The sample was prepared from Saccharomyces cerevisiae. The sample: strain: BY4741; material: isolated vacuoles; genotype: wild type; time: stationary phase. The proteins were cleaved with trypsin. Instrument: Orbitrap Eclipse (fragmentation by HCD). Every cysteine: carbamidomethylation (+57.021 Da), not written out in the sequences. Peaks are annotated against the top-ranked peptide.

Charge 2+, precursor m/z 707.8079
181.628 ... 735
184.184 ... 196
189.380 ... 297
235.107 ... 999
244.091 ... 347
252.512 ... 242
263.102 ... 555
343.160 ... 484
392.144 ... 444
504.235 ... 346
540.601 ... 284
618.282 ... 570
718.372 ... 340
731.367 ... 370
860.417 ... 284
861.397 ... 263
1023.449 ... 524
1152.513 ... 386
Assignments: y5 (504.24), y6 (618.28), y7 (731.37), y10 (1152.51), b2 (263.10), b3 (392.14), a2 (235.11), int NE (244.09)
Putative peptide: DFEYEINGNEGK
Confidence: almost certain, 99%
Formula: C61H87N15O24; Intensity explained: 52%; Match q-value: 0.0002; Cleavage: one end was not made by the enzyme